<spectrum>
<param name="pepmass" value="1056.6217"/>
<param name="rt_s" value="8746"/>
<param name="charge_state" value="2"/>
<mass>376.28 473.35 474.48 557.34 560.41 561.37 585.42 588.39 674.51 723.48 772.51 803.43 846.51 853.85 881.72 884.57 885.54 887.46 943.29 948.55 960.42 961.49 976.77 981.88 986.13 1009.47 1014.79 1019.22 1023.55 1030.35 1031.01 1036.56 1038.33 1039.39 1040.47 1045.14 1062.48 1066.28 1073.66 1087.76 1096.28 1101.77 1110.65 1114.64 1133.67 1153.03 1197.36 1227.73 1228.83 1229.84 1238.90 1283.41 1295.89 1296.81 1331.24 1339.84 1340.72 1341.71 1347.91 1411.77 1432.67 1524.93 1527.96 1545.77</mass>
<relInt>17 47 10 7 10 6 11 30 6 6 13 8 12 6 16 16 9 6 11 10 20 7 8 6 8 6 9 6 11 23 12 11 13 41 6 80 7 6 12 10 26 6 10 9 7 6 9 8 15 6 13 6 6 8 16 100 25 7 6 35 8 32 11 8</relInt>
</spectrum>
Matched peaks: y(1)+ at 376.28; y(2)-H2O+ at 473.35; y(2)-H2O+ iso1 at 474.48; a(3)+ at 557.34; b(3)+ at 585.42; y(3)+ at 588.39; y(5)+ at 772.51; b(6)+ at 884.57; b(8)+ at 1114.64; b(9)+ at 1227.73; y(9)+ at 1228.83; y(9)+ iso1 at 1229.84; b(11)+ at 1411.77; b(12)+ at 1524.93; y(12)+ at 1527.96
Candidates, best first: {"(tmt)-LLEPSDMVLLAIPDK(tmt)": "confident, 99%"}
Modifications: a TMT 6/10/11-plex tag on the N-terminus and a TMT 6/10/11-plex tag on K15 | Calculated monoisotopic mass: 2111.2318 Da | Mass error: -1.4 ppm | Intensity explained: 28% | Bond coverage: 8 of 14 | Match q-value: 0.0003 | Observed mass: 2111.229 Da | Order not fixed by the main ion series: L1-E3, P4-D6, M7-V8, P13-D14

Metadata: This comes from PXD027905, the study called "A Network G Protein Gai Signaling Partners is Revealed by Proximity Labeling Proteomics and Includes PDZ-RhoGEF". Species: Homo sapiens. Proteins were digested with trypsin. For these measurements the instrument was Orbitrap Fusion and fragmentation was done by CID. MS2 resolution: low (0.5 m/z tolerance).